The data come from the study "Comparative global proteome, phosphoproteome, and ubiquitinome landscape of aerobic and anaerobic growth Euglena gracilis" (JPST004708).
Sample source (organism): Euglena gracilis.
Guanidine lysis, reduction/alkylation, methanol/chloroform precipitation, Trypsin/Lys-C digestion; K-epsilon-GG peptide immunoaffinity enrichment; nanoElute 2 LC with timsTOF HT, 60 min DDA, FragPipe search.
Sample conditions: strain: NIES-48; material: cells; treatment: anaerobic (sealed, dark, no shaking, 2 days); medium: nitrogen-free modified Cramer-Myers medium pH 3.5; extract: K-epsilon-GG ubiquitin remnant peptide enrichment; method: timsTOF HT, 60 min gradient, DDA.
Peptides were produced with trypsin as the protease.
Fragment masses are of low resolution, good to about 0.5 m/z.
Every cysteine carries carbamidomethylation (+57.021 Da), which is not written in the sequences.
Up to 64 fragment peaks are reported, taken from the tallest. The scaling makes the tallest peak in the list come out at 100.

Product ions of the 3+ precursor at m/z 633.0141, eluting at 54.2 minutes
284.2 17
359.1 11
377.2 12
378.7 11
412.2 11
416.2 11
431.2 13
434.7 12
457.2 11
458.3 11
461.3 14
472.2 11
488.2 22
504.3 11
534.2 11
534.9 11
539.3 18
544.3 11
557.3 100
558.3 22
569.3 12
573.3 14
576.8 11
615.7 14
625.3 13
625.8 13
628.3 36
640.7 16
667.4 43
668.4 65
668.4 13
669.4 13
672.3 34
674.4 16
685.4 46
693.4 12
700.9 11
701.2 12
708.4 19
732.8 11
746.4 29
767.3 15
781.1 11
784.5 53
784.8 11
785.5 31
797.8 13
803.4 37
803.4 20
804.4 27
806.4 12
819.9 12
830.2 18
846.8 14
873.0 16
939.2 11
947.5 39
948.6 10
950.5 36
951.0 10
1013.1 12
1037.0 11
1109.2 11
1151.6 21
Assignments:
  557.3 y5
  668.4 y6-NH3
  784.5 y7
  685.4 y6
  667.4 y6-H2O
  947.5 y8
  803.4 b8
  950.5 b9
  746.4 b7
  558.3 y5+i
  1151.6 y10
  431.2 b4
  948.6 y8+i
Sequence: LAM[+15.9949]VAMLGFYVQPLVTK
P(correct): 0.65
Other possibilities: LAMVAM[+15.9949]LGFYVQPLVTK (0.25)
These differ only in where the modification sits.